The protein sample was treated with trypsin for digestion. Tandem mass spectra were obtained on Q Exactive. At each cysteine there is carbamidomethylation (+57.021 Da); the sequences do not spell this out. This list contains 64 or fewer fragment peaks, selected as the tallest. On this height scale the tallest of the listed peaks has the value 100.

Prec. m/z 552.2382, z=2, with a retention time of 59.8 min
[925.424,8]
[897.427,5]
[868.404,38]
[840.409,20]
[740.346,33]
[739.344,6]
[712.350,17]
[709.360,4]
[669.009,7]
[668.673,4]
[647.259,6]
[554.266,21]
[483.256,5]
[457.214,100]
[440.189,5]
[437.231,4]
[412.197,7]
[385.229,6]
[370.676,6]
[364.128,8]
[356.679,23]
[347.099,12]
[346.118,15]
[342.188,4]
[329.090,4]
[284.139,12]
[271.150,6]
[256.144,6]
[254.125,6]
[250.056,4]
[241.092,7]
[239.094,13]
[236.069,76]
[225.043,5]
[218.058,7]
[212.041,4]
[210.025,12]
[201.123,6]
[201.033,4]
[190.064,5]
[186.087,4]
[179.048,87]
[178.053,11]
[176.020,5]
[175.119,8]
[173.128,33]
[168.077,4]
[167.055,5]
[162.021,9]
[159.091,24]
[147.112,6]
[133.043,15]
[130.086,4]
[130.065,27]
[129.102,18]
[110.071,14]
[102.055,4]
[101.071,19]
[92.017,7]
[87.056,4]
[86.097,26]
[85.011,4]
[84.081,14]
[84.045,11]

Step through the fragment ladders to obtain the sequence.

A neutral mass of 1102.462 Da follows from the precursor at m/z 552.2382 with charge 2+.

The y-ion series, read from the C-terminus, with a start of 19.018 (water plus a proton):
y1 179.048: +160.030 = C(+57.02)
y2 236.069: +57.021 = G
y3 364.128: +128.059 = Q
y5 647.259: +283.131 = maybe P + W; order not shown
Gap between the last y ion and the whole peptide (MH+): 456.21 = a stretch that the mass alone does not identify

b ladder from the N-terminus, baseline proton = 1.007:
b2 271.150: +270.143 = maybe N + R; order not shown
b3 342.188: +71.038 = A
b4 457.214: +115.026 = D
b5 554.266: +97.052 = P
b6 740.346: +186.080 = W
b7 868.404: +128.058 = Q
b8 925.424: +57.020 = G
Spacing between the final b ion and MH+ minus water: 160.03 = C(+57.02)

Result: {270.143}ADPWQGC, incomplete where a mass is shown.

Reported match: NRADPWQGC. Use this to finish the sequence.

- NR: calculated 270.144, observed 270.143
The whole peptide comes to 1102.461 Da, against 1102.462 measured.

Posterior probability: 0.99
Assigned peaks: Q-17 immonium 84.045, a1 87.056, Q immonium 101.071, C(cam) immonium 133.043, W immonium 159.091, y1 179.048, internal-QG 186.087, y2-18 218.058, y2 236.069, b2-17 254.125, internal-PW-28 256.144, b2 271.150, internal-PW 284.139, b3 342.188, y3-18 346.118, y3-17 347.099, y3 364.128, b6^2 370.676, internal-PWQ 412.197, b4-17 440.189, b4 457.214, b5 554.266, y5 647.259, a6 712.350, b6 740.346, a7 840.409, b7 868.404, a8 897.427, b8 925.424